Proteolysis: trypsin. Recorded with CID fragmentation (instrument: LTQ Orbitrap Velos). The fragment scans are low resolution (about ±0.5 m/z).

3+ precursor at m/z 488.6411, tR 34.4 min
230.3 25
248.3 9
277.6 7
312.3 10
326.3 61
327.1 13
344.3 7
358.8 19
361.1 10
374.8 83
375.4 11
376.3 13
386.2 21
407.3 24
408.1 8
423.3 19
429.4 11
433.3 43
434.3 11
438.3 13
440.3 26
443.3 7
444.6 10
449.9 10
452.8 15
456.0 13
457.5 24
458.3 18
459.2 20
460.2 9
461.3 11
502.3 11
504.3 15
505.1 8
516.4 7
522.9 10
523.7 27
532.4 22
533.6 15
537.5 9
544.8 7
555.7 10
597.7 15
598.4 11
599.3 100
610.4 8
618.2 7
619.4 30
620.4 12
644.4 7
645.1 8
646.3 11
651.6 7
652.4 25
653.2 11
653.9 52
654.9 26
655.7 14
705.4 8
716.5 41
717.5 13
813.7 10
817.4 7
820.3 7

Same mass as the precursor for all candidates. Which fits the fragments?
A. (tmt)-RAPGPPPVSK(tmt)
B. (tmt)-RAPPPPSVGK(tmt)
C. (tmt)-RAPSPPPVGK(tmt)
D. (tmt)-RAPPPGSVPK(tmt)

B

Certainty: very strong, 99%
Explained peaks: 277.6 (b3++), 326.3 (b4++), 358.8 (y5++), 374.8 (b5++), 376.3 (y1), 386.2 (b1), 407.3 (y6++), 423.3 (b6++), 429.4 (a2), 433.3 (y2), 434.3 (y2 13C), 440.3 (b2-NH3), 456.0 (y7++), 504.3 (y8++), 516.4 (b8++), 532.4 (y3), 544.8 (b9++), 619.4 (y4), 620.4 (y4 13C), 651.6 (b4), 716.5 (y5), 717.5 (y5 13C)